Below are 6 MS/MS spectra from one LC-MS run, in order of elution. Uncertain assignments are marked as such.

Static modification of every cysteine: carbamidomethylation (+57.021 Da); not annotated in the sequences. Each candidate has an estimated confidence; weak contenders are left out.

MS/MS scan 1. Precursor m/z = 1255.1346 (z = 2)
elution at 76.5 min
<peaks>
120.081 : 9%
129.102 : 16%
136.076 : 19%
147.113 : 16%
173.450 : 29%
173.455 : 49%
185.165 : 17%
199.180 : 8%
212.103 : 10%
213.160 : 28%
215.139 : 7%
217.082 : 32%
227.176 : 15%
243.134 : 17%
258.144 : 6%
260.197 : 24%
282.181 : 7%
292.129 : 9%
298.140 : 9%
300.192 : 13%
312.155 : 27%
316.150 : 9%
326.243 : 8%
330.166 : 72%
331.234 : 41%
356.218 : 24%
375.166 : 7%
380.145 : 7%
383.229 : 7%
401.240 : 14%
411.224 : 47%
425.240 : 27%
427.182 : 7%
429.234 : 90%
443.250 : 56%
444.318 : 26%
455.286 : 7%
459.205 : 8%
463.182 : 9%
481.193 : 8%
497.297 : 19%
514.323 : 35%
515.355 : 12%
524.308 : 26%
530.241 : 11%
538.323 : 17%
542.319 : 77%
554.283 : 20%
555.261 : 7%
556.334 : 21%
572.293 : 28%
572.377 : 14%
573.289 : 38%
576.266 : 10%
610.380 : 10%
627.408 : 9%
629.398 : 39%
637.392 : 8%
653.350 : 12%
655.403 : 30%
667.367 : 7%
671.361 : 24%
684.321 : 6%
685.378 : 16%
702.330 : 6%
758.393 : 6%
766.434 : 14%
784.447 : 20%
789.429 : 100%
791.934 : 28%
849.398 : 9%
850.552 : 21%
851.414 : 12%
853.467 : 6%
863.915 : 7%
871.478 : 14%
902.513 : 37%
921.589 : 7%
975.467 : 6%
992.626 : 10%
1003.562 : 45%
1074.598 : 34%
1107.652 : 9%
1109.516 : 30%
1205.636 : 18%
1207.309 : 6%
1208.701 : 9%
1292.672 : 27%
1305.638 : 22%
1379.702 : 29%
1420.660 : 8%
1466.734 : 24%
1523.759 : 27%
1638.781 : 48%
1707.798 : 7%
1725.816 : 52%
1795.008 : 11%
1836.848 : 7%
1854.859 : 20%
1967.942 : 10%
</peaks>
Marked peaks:
* 147.113 = y1
* 260.197 = y2
* 331.234 = y3
* 444.318 = y4
* 515.355 = y5
* 572.377 = y6
* 629.398 = y7
* 789.429 = y8
* 902.513 = y9
* 1003.562 = y10
* 1074.598 = y11
* 1205.636 = y12
* 1292.672 = y13
* 1379.702 = y14
* 1466.734 = y15
* 1523.759 = y16
* 1638.781 = y17
* 1725.816 = y18
* 1854.859 = y19
* 1967.942 = y20
* 213.160 = b2
* 300.192 = b3
* 429.234 = b4
* 542.319 = b5
* 655.403 = b6
* 784.447 = b7
* 871.478 = b8
* 129.102 = y1-H2O
* 1707.798 = y18-H2O
* 1836.848 = y19-H2O
* 975.467 = y20-H2O(2+)
* 282.181 = b3-H2O
* 411.224 = b4-H2O
* 524.308 = b5-H2O
* 637.392 = b6-H2O
* 766.434 = b7-H2O
* 853.467 = b8-H2O
* 185.165 = a2
* 401.240 = a4
* 514.323 = a5
* 627.408 = a6
* 199.180 = int(IL-CO)
* 215.139 = int(TI)
* 217.082 = int(SE)
* 227.176 = int(IL)
* 243.134 = int(EI)
* 298.140 = int(VSE-H2O)
* 312.155 = int(SEI-H2O)
* 316.150 = int(VSE)
* 330.166 = int(SEI)
* 356.218 = int(EIL)
* 443.250 = int(SEIL)
Assignment: LVSEILESN(deam)GSSSMATICGGALALK
Chance of being right: 0.99
Lower-ranked matches: none close
Bonds covered: 23 of 24
Observed mass: 2508.255 Da

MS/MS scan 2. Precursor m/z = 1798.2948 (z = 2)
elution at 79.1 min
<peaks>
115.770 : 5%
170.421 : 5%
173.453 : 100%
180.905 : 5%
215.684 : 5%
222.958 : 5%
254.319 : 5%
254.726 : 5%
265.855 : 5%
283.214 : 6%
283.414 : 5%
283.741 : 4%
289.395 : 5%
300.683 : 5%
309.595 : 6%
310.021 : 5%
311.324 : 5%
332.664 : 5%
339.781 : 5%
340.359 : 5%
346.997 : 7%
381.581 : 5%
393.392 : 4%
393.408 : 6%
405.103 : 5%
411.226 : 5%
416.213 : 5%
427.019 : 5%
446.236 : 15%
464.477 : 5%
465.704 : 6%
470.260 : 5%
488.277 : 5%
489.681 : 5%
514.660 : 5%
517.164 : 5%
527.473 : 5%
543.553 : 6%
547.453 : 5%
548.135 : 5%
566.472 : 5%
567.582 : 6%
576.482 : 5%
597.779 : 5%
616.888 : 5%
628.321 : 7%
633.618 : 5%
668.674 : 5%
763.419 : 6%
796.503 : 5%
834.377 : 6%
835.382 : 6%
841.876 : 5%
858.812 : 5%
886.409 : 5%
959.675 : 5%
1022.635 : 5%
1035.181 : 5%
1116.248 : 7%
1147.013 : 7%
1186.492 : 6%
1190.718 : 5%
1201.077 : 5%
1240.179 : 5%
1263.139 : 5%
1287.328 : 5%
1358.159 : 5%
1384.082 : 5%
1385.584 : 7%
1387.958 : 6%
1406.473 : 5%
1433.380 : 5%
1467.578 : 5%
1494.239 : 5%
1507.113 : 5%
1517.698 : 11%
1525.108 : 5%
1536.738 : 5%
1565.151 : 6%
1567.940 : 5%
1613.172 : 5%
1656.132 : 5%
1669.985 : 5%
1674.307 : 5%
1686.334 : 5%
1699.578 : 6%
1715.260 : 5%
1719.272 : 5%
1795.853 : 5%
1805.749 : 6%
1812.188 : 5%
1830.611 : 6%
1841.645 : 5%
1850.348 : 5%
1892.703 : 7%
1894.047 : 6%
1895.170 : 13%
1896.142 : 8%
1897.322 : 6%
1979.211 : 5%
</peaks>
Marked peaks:
* 446.236 = y4
* 834.377 = y8
* 470.260 = b5
* 835.382 = y8 isotope
Assignment: AGIEVLFPEEQSCCGIPHWGSGSFDMAADAAER with an M+1 precursor
Chance of being right: 0.55
Lower-ranked matches: none close
Observed mass: 3594.575 Da (M+1 peak)

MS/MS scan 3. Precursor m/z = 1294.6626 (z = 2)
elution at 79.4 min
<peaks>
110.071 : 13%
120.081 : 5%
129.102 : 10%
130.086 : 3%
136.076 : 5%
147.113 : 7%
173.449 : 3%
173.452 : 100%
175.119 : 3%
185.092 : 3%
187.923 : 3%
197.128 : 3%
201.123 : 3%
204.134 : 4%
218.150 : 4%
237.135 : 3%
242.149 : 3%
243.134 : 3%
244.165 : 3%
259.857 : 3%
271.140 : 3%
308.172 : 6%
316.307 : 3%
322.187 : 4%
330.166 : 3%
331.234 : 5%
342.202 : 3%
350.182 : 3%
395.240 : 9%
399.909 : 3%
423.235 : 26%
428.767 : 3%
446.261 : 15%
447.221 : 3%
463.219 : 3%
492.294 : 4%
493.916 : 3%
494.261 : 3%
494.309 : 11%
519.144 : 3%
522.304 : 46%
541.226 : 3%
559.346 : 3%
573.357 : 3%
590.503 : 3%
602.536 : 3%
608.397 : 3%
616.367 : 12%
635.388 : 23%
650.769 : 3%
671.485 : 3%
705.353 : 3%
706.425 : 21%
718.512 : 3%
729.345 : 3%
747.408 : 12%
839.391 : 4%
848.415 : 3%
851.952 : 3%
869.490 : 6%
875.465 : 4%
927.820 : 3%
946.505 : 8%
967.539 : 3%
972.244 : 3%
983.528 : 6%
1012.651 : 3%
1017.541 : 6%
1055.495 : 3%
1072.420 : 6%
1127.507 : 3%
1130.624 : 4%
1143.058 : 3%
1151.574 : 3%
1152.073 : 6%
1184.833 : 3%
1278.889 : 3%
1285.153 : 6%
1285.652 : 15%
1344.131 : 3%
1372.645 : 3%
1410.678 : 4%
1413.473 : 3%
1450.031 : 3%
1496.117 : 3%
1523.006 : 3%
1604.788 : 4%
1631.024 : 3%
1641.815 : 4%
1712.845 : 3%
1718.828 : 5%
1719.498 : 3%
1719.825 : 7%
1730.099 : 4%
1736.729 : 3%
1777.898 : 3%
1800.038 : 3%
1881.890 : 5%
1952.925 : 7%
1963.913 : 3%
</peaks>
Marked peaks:
* 147.113 = y1
* 218.150 = y2
* 331.234 = y3
* 446.261 = y4
* 559.346 = y5
* 616.367 = y6
* 747.408 = y7
* 875.465 = y8
* 946.505 = y9
* 1017.541 = y10
* 1130.624 = y11
* 1604.788 = y15
* 1718.828 = y16
* 1881.890 = y17
* 1952.925 = y18
* 1151.574 = y21(2+)
* 423.235 = b4
* 522.304 = b5
* 635.388 = b6
* 706.425 = b7
* 869.490 = b8
* 983.528 = b9
* 729.345 = b13(2+)
* 1641.815 = b15
* 1712.845 = b16
* 129.102 = y1-H2O
* 130.086 = y1-NH3
* 201.123 = y2-NH3
* 1143.058 = y21-NH3(2+)
* 197.128 = b2-H2O
* 848.415 = b16-NH3(2+)
* 395.240 = a4
* 494.309 = a5
* 1285.153 = p-H2O(2+)
* 1285.652 = p-NH3(2+)
* 237.135 = int(HV)
* 271.140 = int(AAQ)
* 308.172 = int(AHV)
* 322.187 = int(LAH)
* 342.202 = int(IDI)
* 110.071 = imm(H)
* 136.076 = imm(Y)
* 1152.073 = y21(2+) isotope
* 1719.825 = y16 isotope
Assignment: TLAHVIAYNTEEDLAAQMGIDIAK with an M+1 precursor
Chance of being right: 0.99
Lower-ranked matches: none close
Bonds covered: 18 of 23
Observed mass: 2587.311 Da (M+1 peak)

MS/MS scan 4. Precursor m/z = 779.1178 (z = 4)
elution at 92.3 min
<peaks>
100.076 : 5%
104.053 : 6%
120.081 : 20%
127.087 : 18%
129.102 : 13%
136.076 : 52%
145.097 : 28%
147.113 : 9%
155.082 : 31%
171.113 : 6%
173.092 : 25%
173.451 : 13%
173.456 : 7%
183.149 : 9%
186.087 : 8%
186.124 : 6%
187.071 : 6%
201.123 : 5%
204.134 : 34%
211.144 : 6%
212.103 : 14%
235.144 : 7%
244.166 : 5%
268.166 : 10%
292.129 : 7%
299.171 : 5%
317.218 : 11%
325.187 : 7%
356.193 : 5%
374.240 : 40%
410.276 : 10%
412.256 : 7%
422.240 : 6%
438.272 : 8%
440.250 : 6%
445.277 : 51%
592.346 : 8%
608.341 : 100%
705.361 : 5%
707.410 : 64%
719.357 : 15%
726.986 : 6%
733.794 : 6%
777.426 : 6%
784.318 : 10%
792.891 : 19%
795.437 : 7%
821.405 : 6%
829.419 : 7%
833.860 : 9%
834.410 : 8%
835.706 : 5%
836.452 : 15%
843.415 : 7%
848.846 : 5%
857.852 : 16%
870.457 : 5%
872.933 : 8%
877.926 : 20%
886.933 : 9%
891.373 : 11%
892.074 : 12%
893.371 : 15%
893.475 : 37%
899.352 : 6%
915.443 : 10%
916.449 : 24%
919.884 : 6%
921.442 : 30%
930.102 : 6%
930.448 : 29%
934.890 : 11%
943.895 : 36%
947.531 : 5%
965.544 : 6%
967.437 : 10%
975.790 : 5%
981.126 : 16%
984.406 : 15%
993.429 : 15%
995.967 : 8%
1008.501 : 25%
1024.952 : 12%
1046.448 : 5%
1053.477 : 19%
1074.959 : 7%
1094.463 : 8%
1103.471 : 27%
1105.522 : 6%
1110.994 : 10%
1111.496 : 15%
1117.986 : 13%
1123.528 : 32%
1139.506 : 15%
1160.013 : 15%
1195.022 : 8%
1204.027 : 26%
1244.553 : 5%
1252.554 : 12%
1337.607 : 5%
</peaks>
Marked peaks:
* 147.113 = y1
* 204.134 = y2
* 317.218 = y3
* 374.240 = y4
* 445.277 = y5
* 608.341 = y6
* 707.410 = y7
* 836.452 = y8
* 893.475 = y9
* 1008.501 = y10
* 733.794 = y14(2+)
* 784.318 = y15(2+)
* 857.852 = y16(2+)
* 893.371 = y17(2+)
* 943.895 = y18(2+)
* 993.429 = y19(2+)
* 1074.959 = y20(2+)
* 1103.471 = y21(2+)
* 1160.013 = y22(2+)
* 1252.554 = y24(2+)
* 1337.607 = y26(2+)
* 173.092 = b2
* 440.250 = b5
* 795.437 = b9
* 965.544 = b11
* 129.102 = y1-H2O
* 186.124 = y2-H2O
* 848.846 = y16-H2O(2+)
* 934.890 = y18-H2O(2+)
* 1094.463 = y21-H2O(2+)
* 155.082 = b2-H2O
* 212.103 = b3-H2O
* 422.240 = b5-H2O
* 592.346 = b7-H2O
* 777.426 = b9-H2O
* 947.531 = b11-H2O
* 145.097 = a2
* 412.256 = a5
* 171.113 = int(LG)
* 183.149 = int(PL-CO)
* 186.087 = int(GQ)
* 187.071 = int(GE)
* 201.123 = int(VT)
* 211.144 = int(PL)
* 268.166 = int(GPL)
* 292.129 = int(YAG)
* 299.171 = int(LGQ)
* 325.187 = int(GPLG)
* 356.193 = int(GLGQ)
* 438.272 = int(PLGLG)
* 104.053 = imm(M)
* 120.081 = imm(F)
* 136.076 = imm(Y)
Assignment: ATGPLGLGQLGYVTAFTSSMDDGEVYAGLGK with a calcium ion in place of two protons (+37.947 Da) (unlocalised)
Chance of being right: 0.90
Lower-ranked matches: none close
Observed mass: 3112.442 Da

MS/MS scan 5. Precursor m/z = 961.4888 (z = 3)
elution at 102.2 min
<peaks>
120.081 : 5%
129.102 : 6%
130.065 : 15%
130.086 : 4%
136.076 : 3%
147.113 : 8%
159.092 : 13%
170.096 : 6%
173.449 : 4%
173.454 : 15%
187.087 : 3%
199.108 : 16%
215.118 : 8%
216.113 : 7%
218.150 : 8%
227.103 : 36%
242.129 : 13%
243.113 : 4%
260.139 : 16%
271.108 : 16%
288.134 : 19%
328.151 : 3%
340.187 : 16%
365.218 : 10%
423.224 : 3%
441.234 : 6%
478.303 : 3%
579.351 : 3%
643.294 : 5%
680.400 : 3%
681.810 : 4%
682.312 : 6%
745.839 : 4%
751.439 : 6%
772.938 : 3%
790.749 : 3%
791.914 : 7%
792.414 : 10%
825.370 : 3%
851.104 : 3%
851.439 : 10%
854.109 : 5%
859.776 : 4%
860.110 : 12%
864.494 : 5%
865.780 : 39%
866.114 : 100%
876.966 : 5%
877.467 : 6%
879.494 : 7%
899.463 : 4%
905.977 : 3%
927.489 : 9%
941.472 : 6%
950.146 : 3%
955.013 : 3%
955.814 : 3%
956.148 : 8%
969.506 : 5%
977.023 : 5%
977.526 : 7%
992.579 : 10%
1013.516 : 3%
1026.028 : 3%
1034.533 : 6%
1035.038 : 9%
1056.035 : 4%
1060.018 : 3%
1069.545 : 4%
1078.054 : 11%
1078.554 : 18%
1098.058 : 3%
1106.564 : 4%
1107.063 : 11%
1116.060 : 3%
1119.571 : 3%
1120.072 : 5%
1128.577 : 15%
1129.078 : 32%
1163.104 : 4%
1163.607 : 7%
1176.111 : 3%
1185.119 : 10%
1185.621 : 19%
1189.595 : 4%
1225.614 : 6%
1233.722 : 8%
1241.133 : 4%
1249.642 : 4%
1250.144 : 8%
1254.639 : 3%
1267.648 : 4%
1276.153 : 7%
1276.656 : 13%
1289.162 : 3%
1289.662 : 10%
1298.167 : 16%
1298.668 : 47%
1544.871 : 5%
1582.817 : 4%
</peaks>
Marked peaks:
* 147.113 = y1
* 218.150 = y2
* 365.218 = y3
* 478.303 = y4
* 579.351 = y5
* 680.400 = y6
* 751.439 = y7
* 879.494 = y8
* 992.579 = y9
* 1233.722 = y11
* 1582.817 = y14
* 791.914 = y14(2+)
* 876.966 = y16(2+)
* 927.489 = y17(2+)
* 977.023 = y18(2+)
* 1034.533 = y19(2+)
* 1078.054 = y20(2+)
* 1128.577 = y21(2+)
* 1185.119 = y22(2+)
* 1249.642 = y23(2+)
* 1298.167 = y24(2+)
* 865.780 = y24(3+)
* 899.463 = y25(3+)
* 288.134 = b2
* 129.102 = y1-H2O
* 130.086 = y1-NH3
* 1026.028 = y19-NH3(2+)
* 1069.545 = y20-NH3(2+)
* 1119.571 = y21-H2O(2+)
* 1120.072 = y21-NH3(2+)
* 1176.111 = y22-H2O(2+)
* 1241.133 = y23-NH3(2+)
* 1289.162 = y24-H2O(2+)
* 1289.662 = y24-NH3(2+)
* 260.139 = a2
* 955.814 = p-NH3(3+)
* 328.151 = int(TPE)
* 340.187 = int(PEL)
* 441.234 = int(TPEL)
* 643.294 = int(PELTSD)
* 120.081 = imm(F)
* 159.092 = imm(W)
* 792.414 = y14(2+) isotope
* 866.114 = y24(3+) isotope
* 877.467 = y16(2+) isotope
* 956.148 = p-NH3(3+) isotope
* 977.526 = y18(2+) isotope
* 1035.038 = y19(2+) isotope
* 1078.554 = y20(2+) isotope
* 1129.078 = y21(2+) isotope
* 1185.621 = y22(2+) isotope
* 1250.144 = y23(2+) isotope
Assignment: WTPELTSDVTGIPVDQIIQATTLFAK with a calcium ion in place of two protons (+37.947 Da) (unlocalised)
Chance of being right: 0.90
Lower-ranked matches: none close
Observed mass: 2881.445 Da

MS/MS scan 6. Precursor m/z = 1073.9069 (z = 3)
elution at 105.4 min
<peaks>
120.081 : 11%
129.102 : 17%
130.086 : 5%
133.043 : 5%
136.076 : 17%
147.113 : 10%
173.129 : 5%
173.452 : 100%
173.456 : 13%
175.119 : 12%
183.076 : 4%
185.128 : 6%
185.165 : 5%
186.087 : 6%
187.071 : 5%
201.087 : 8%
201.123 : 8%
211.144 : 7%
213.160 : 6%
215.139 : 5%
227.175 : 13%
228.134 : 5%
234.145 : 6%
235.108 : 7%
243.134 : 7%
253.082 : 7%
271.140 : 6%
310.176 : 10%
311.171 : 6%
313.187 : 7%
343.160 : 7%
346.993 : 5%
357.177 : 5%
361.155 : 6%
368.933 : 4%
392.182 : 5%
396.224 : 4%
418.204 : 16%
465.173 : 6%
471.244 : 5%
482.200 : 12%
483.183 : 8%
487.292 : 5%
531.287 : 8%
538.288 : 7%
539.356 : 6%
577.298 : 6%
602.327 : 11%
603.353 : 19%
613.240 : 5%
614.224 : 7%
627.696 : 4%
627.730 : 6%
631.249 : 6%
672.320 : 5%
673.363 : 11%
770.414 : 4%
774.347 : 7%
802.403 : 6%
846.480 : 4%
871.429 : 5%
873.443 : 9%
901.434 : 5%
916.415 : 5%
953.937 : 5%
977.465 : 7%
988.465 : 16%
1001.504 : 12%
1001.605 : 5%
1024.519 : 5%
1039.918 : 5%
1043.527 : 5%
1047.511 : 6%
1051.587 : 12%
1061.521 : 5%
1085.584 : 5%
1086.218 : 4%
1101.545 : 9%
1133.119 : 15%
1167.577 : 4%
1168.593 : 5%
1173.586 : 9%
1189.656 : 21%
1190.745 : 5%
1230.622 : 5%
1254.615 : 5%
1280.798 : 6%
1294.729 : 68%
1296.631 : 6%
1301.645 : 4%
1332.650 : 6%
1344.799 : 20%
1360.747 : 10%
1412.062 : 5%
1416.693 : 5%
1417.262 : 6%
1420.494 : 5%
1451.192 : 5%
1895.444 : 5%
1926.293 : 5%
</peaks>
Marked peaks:
* 147.113 = y1
* 234.145 = y2
* 1051.587 = y20(2+)
* 1133.119 = y21(2+)
* 1189.656 = y22(2+)
* 1294.729 = y24(2+)
* 1417.262 = y26(2+)
* 201.087 = b2
* 631.249 = b6
* 1230.622 = b23(2+)
* 129.102 = y1-H2O
* 130.086 = y1-NH3
* 201.123 = y4-NH3(2+)
* 183.076 = b2-H2O
* 482.200 = b5-H2O
* 483.183 = b5-NH3
* 613.240 = b6-H2O
* 614.224 = b6-NH3
* 228.134 = int(GVA)
* 487.292 = int(PILY)
* 136.076 = imm(Y)
Assignment: EAANNMPILYSTNMSLGVAVLNRLVELASK with an M+1 precursor
Chance of being right: 0.90
Lower-ranked matches: none close
Bonds covered: 9 of 29
Observed mass: 3218.699 Da (M+1 peak)

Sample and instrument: Organisms in this study: Sulfurospirillum multivorans and Sulfurospirillum cavolei NBRC 109482. The sample: material: cells; extract: crude extract, short SDS gel cleanup. The peptides come from proteins digested with trypsin. Spectra were recorded on Orbitrap Fusion using HCD fragmentation.